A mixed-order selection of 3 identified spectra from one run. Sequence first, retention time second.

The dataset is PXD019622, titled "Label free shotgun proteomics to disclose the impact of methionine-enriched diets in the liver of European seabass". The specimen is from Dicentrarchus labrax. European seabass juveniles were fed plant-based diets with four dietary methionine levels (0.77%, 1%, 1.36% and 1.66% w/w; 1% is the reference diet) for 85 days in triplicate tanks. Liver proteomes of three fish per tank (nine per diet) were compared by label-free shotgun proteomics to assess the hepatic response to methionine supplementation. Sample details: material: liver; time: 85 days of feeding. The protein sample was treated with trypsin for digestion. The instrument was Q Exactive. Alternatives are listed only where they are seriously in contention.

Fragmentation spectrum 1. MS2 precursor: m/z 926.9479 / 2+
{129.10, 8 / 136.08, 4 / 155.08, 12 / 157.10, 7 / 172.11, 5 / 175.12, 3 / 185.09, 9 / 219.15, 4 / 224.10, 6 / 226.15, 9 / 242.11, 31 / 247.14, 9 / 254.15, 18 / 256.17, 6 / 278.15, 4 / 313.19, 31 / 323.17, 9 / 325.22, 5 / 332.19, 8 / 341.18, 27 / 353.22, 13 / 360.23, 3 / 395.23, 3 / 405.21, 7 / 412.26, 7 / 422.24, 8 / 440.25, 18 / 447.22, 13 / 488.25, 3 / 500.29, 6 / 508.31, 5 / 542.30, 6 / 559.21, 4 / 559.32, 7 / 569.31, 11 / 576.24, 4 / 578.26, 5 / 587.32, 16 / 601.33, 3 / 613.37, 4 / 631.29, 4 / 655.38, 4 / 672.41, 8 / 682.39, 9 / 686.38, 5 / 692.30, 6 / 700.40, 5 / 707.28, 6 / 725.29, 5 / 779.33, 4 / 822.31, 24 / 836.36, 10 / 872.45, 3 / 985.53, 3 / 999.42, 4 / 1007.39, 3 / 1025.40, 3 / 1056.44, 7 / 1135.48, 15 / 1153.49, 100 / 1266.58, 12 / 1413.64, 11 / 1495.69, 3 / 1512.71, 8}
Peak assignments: y3 = 332.19 | y4 = 447.22 | y5 = 578.26 | y6 = 692.30 | y7 = 779.33 | y8 = 836.36 | y9 = 999.42 | y10 = 1056.44 | y11 = 1153.49 | y12 = 1266.58 | y13 = 1413.64 | y14 = 1512.71 | b2 = 185.09 | b3 = 242.11 | b4 = 341.18 | b5 = 440.25 | b6 = 587.32 | b7 = 700.40 | y1-H2O = 129.10 | y11-H2O = 1135.48 | y14-NH3 = 1495.69 | b3-H2O = 224.10 | b4-H2O = 323.17 | b5-H2O = 422.24 | b6-H2O = 569.31 | b7-H2O = 682.39 | a2 = 157.10 | a4 = 313.19 | a5 = 412.26 | a6 = 559.32 | a7 = 672.41 | PG internal = 155.08 | VF-CO internal = 219.15 | VF internal = 247.14 | PGV internal = 254.15 | GVV internal = 256.17 | PGVV internal = 353.22 | VFL internal = 360.23 | PGVVF internal = 500.29 | PGYGSN internal = 576.24 | PGVVFL internal = 613.37 | imm Y = 136.08
Best candidate: SPGVVFLPGYGSNMN(deam)GQK (firm, 99%)
RT (min): 102.2

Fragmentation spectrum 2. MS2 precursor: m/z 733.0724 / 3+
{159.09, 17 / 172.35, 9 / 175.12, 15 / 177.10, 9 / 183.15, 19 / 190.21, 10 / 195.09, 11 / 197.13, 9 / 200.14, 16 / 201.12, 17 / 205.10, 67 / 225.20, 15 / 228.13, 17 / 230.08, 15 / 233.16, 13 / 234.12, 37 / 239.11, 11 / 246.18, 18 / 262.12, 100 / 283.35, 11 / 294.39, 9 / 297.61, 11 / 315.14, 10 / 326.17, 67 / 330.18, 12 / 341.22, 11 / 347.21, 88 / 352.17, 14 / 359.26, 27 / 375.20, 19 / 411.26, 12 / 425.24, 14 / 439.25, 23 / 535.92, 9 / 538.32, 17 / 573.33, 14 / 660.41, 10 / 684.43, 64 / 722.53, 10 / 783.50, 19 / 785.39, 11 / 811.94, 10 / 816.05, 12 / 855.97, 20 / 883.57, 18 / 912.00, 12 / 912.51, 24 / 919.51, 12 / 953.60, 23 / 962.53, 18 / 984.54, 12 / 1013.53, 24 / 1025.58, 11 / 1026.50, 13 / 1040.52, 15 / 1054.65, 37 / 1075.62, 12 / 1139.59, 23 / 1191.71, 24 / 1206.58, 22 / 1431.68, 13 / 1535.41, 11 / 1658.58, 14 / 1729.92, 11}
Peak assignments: y2 = 246.18 | y3 = 359.26 | y6 = 684.43 | y7 = 783.50 | y9 = 953.60 | y10 = 1054.65 | y11 = 1191.71 | y17 2+ = 912.00 | y20 2+ = 1025.58 | b2 = 205.10 | b3 = 262.12 | b4 = 375.20 | a2 = 177.10 | a3 = 234.12 | a4 = 347.21 | GGI internal = 228.13 | PLD internal = 326.17 | GGIL internal = 341.22 | VPLD internal = 425.24 | PLDL internal = 439.25 | PLDLV internal = 538.32 | y17 2+ M+1 = 912.51
Best candidate: FGGILSC(cam)GLTHTAVVPLDLVK (firm, 99%)
RT (min): 125.8

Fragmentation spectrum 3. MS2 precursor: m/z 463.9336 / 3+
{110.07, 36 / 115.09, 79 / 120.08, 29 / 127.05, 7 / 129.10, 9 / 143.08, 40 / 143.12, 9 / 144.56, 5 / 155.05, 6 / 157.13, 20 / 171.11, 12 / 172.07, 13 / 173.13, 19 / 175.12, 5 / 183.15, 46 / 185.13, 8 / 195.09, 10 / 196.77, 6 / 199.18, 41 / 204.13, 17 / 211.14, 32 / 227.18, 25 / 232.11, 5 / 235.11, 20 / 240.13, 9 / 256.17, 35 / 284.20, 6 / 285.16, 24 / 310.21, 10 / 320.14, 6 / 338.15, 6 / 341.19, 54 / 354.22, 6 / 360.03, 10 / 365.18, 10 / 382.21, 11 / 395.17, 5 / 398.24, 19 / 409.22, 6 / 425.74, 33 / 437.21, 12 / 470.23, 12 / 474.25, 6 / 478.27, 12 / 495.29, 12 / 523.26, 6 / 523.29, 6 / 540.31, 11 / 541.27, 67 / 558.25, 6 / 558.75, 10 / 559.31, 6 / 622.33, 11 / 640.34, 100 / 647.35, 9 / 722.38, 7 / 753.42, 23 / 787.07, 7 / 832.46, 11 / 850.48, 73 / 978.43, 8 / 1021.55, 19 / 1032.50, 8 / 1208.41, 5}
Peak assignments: y2 = 204.13 | y3 = 341.19 | y4 = 470.23 | y5 = 541.27 | y6 = 640.34 | y7 = 753.42 | y8 = 850.48 | y8 2+ = 425.74 | y10 = 1021.55 | b2 = 143.08 | b3 = 256.17 | b6 = 540.31 | y1-H2O = 129.10 | y6-H2O = 622.33 | y8-H2O = 832.46 | y9-NH3 2+ = 474.25 | y11-NH3 2+ = 559.31 | b6-NH3 = 523.29 | a2 = 115.09 | LG-CO internal = 143.12 | AI-CO internal = 157.13 | LG internal = 171.11 | GN internal = 172.07 | PL-CO internal = 183.15 | AI internal = 185.13 | HG internal = 195.09 | IL-CO internal = 199.18 | PL internal = 211.14 | IL internal = 227.18 | ILG internal = 284.20 | LGN internal = 285.16 | PLV internal = 310.21 | AEH-H2O internal = 320.14 | AEH internal = 338.15 | LGNP internal = 382.21 | AEHG internal = 395.17 | ILGN internal = 398.24 | VAEH internal = 437.21 | PLVAEH internal = 647.35 | imm H = 110.07
Best candidate: AAILGNPLVAEHGK (firm, 99%)
RT (min): 54.3